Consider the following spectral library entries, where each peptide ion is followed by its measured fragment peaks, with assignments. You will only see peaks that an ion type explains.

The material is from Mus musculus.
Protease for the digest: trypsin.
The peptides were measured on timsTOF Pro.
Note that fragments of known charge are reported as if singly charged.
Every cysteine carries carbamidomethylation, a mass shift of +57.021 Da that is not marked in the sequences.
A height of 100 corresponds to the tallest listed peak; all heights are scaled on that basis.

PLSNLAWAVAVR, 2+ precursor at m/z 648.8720
298.176 6 (b3); 395.190 4 (b4-NH3); 412.217 8 (b4); 444.294 4 (y4); 497.308 4 (a5); 508.275 5 (b5-NH3); 515.329 12 (y5); 525.301 10 (b5);
579.317 5 (b6-NH3); 596.340 8 (b6); 701.409 43 (y6); 772.445 58 (y7); 885.527 15 (y8); 999.569 7 (y9); 1069.573 3 (y10-NH3); 1086.601 37 (y10);
1199.677 15 (y11); 1296.733 100 (p)
How sure: high